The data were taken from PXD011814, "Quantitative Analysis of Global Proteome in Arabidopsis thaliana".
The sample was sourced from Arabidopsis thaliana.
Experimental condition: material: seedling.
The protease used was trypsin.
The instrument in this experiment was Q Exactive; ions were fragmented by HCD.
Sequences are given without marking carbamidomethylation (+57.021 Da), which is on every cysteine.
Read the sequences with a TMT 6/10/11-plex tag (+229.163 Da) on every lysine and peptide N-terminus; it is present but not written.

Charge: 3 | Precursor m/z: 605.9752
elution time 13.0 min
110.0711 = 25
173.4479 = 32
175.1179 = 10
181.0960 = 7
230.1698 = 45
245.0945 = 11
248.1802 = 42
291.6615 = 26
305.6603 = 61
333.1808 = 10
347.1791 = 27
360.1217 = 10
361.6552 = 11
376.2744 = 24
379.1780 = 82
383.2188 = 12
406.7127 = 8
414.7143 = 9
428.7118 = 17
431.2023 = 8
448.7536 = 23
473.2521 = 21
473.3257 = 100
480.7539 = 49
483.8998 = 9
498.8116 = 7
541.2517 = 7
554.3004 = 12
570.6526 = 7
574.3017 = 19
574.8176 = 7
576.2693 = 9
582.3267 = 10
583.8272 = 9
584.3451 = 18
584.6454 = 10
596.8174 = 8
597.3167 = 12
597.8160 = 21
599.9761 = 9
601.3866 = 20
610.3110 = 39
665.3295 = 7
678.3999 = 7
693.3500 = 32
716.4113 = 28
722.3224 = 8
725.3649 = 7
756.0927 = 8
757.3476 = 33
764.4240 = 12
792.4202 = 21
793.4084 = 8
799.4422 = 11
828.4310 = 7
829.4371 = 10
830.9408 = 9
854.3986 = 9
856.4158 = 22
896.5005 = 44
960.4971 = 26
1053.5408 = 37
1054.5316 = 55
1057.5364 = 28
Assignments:
  473.3257 y2
  379.1780 b5(2+)
  305.6603 b4(2+)
  480.7539 y6(2+)
  230.1698 intact tag
  896.5005 y6-CH4SO
  610.3110 b4
  757.3476 b5
  693.3500 b5-CH4SO
  716.4113 y4
  960.4971 y6
  110.0711 immonium H
  376.2744 y1
  448.7536 y6-CH4SO(2+)
  856.4158 b6
  792.4202 b6-CH4SO
  473.2521 b3
  601.3866 y3
  428.7118 b6(2+)
  245.0945 int. PM(+15.99)
  584.6454 precursor-CH4SO(3+)
  360.1217 int. PM(+15.99)D
  599.9761 precursor-H2O(3+)
Top candidate: DAGHM(+15.99)VPM(+15.99)DQPK [0.99]
Elemental formula: C71[13C]8H128N18[15N]2O24S2 | Calculated monoisotopic mass: 1814.9061 Da | Mass error: -1.3 ppm | Bonds covered: 8 of 11 | Precursor neutral mass: 1814.904 Da